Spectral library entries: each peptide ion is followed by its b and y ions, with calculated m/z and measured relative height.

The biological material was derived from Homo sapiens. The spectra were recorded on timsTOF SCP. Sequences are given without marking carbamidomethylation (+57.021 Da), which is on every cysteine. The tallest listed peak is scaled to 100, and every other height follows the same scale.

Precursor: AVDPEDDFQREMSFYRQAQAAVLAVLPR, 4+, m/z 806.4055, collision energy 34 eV
286.140 | 84 = b3
334.726 | 97 = y6 2+
384.261 | 21 = y7 2+
385.256 | 61 = y3
484.324 | 52 = y4
555.361 | 87 = y5
668.445 | 94 = y6
696.925 | 86 = y13 2+
767.514 | 100 = y7
834.354 | 57 = b14 2+
895.507 | 57 = y16 2+
909.588 | 54 = y9
1017.416 | 60 = b9
1157.513 | 49 = b19 2+
1193.032 | 85 = b20 2+
1228.550 | 54 = b21 2+
1278.085 | 81 = b22 2+

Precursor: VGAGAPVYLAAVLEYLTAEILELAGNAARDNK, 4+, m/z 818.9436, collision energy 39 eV
261.156 | 45 = y2
356.193 | 32 = b5
376.183 | 49 = y3
453.246 | 42 = b6
552.314 | 48 = b7
603.321 | 26 = y5
636.339 | 66 = y12 2+
692.881 | 59 = y13 2+
715.377 | 34 = b8
757.402 | 63 = y14 2+
788.401 | 13 = y7
792.921 | 43 = y15 2+
828.461 | 50 = b9
843.444 | 100 = y16 2+
845.422 | 18 = y8
899.499 | 33 = b10
899.987 | 82 = y17 2+
916.460 | 23 = y9
970.536 | 23 = b11
981.518 | 74 = y18 2+
1029.544 | 23 = y10
1046.039 | 35 = y19 2+
1069.604 | 20 = b12
1102.582 | 24 = y20 2+
1152.116 | 46 = y21 2+
1158.586 | 23 = y11
1223.153 | 45 = y23 2+
1271.670 | 34 = y12
1361.227 | 50 = y25 2+

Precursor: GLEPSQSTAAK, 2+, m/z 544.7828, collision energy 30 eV
289.187 | 50 = y3
300.155 | 28 = b3
390.235 | 26 = y4
477.267 | 41 = y5
605.325 | 61 = y6
692.357 | 54 = y7
789.410 | 100 = y8
918.453 | 24 = y9

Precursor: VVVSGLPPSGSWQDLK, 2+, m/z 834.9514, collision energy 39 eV
260.197 | 20 = y2
298.213 | 22 = b3
375.224 | 22 = y3
385.245 | 11 = b4
442.266 | 46 = b5
503.282 | 20 = y4
555.350 | 99 = b6
652.403 | 8 = b7
689.362 | 16 = y5
749.456 | 18 = b8
776.394 | 11 = y6
833.415 | 13 = y7
836.488 | 20 = b9
920.447 | 30 = y8
980.541 | 25 = b11
1017.500 | 14 = y9
1114.553 | 100 = y10
1227.637 | 15 = y11
1284.658 | 10 = y12
1371.690 | 11 = y13
1470.759 | 2 = y14

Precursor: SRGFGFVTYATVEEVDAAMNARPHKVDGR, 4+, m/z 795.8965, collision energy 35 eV
326.664 | 76 = b6 2+
426.722 | 39 = b8 2+
448.230 | 100 = b4
543.772 | 67 = b10 2+
594.296 | 63 = b11 2+
640.836 | 80 = y11 2+
652.320 | 46 = b6
711.873 | 51 = y13 2+
751.389 | 80 = b7
769.386 | 67 = y14 2+
808.442 | 44 = y7
852.436 | 51 = b8
915.439 | 35 = b17 2+
947.963 | 56 = y17 2+
1015.500 | 77 = b9
1187.584 | 41 = b11

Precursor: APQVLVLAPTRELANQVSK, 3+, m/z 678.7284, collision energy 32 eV
396.224 | 46 = b4
608.377 | 49 = b6
621.844 | 46 = y11 2+
713.904 | 59 = y13 2+
763.438 | 78 = y14 2+
819.981 | 52 = y15 2+
869.515 | 100 = y16 2+